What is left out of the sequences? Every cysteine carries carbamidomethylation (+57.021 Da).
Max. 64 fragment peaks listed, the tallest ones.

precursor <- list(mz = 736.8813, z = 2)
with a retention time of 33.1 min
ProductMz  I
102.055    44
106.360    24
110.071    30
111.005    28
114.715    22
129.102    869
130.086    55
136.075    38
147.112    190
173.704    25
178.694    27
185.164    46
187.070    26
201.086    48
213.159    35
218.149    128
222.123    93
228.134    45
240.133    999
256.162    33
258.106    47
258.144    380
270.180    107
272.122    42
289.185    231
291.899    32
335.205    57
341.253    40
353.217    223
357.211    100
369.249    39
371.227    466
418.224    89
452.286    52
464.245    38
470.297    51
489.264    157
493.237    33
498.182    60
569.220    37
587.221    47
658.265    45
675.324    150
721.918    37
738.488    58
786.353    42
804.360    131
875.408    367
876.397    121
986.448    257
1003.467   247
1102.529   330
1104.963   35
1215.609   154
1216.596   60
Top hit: Q[+0.9840]KIVQAEGEAEAAK
How sure: 0.99
Modifications: deamidation on Q1 | Formula: C62H105N17O24 | Calculated monoisotopic mass: 1471.7518 Da | Mass error: -2.6 ppm | Intensity explained: 83% | Backbone bonds with an ion: 11 of 13 | Source protein: Prohibitin-2 (PHB2, Q99623) | Neutral mass: 1471.748 Da | Order taken from the database: Q1-K2, G8-E9
Peak identities:
147.11	y1
218.15	y2
289.19	y3
418.22	y4
489.26	y5
675.32	y7
804.36	y8
875.41	y9
1003.47	y10
1102.53	y11
1215.61	y12
258.14	b2
371.23	b3
470.30	b4
129.10	y1-H2O
130.09	y1-NH3
786.35	y8-H2O
986.45	y10-NH3
493.24	y10-H2O++
240.13	b2-H2O
353.22	b3-H2O
452.29	b4-H2O
102.06	a1
185.16	int. IV-CO
187.07	int. EG
201.09	int. AE
213.16	int. IV
228.13	int. VQ
258.11	int. AEG
272.12	int. AEA
341.25	int. KIV

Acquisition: Material from Homo sapiens was analysed. The study searches for proteins that interact with the NADPH oxidase NOX4, which sits in the endoplasmic reticulum. HEK293 cells with and without stable NOX4 overexpression were SILAC-labelled, NOX4 was immunoprecipitated, and heavy and light precipitates were combined. Five experiments were run with forward and reverse label swaps, each gel lane cut into 8 slices. The sample: strain: HEK293; material: NOX4 co-immunoprecipitate from cell lysate; treatment: bait: anti-NOX4 antibody; mixed: NOX4 overexpressing versus control HEK293 cells; fraction: gel slice 04. Digestion: trypsin. Fragmentation method: HCD.